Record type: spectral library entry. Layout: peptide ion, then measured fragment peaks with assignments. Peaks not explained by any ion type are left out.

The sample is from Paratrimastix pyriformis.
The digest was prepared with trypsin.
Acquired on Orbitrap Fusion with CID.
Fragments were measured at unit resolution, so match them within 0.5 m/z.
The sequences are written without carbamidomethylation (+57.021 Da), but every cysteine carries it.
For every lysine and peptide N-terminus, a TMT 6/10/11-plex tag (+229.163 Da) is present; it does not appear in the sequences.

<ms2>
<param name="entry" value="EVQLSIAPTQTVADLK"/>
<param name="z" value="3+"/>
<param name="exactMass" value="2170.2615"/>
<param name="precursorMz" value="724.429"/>
<msms>
<peak MZ="376.3" ab="100" label="y1"/>
<peak MZ="377.3" ab="18" label="y1 iso1"/>
<peak MZ="489.4" ab="29" label="y2"/>
<peak MZ="586.5" ab="12" label="b3 or y3-H2O"/>
<peak MZ="601.2" ab="40" label="y9(2+)"/>
<peak MZ="604.3" ab="44" label="y3"/>
<peak MZ="605.4" ab="14" label="y3 iso1"/>
<peak MZ="637.1" ab="24" label="y10(2+)"/>
<peak MZ="658.5" ab="16" label="y4-NH3"/>
<peak MZ="675.4" ab="99" label="y4"/>
<peak MZ="676.4" ab="31" label="y4 iso1"/>
<peak MZ="690.7" ab="48" label="b11-H2O(2+)"/>
<peak MZ="699.4" ab="52" label="b4 or b11(2+)"/>
<peak MZ="748.8" ab="12" label="b12(2+)"/>
<peak MZ="774.5" ab="23" label="y5"/>
<peak MZ="784.3" ab="20" label="b13(2+) or y13-H2O(2+)"/>
<peak MZ="842.2" ab="32" label="b14(2+)"/>
<peak MZ="898.4" ab="24" label="b15(2+) or y15-H2O(2+)"/>
<peak MZ="899.7" ab="53" label="b6"/>
<peak MZ="900.7" ab="29" label="b6 iso1"/>
<peak MZ="970.5" ab="85" label="b7"/>
<peak MZ="1201.8" ab="25" label="y9"/>
<peak MZ="1202.8" ab="22" label="y9 iso1"/>
</msms>
</ms2>
ID confidence: very strong

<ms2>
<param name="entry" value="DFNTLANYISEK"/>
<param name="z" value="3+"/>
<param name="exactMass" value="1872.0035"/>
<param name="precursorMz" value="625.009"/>
<msms>
<peak MZ="376.3" ab="20" label="y1"/>
<peak MZ="377.3" ab="1" label="y1 iso1"/>
<peak MZ="410.7" ab="5" label="b5(2+)"/>
<peak MZ="446.2" ab="6" label="b6(2+)"/>
<peak MZ="491.8" ab="3" label="y6(2+)"/>
<peak MZ="503.3" ab="8" label="b7(2+)"/>
<peak MZ="505.4" ab="16" label="y2"/>
<peak MZ="574.3" ab="5" label="y3-H2O"/>
<peak MZ="584.9" ab="100" label="b8(2+)"/>
<peak MZ="592.3" ab="60" label="y3"/>
<peak MZ="593.4" ab="4" label="y3 iso1"/>
<peak MZ="641.4" ab="42" label="b9(2+)"/>
<peak MZ="684.9" ab="19" label="b10(2+)"/>
<peak MZ="687.4" ab="2" label="y4-H2O"/>
<peak MZ="705.4" ab="23" label="y4"/>
<peak MZ="706.4" ab="2" label="y4 iso1"/>
<peak MZ="707.3" ab="4" label="b4"/>
<peak MZ="740.4" ab="10" label="b11-H2O(2+)"/>
<peak MZ="749.3" ab="4" label="b11(2+)"/>
<peak MZ="820.5" ab="5" label="b5"/>
<peak MZ="868.5" ab="2" label="y5"/>
<peak MZ="891.6" ab="8" label="b6"/>
<peak MZ="982.5" ab="1" label="y6"/>
</msms>
</ms2>
ID confidence: very strong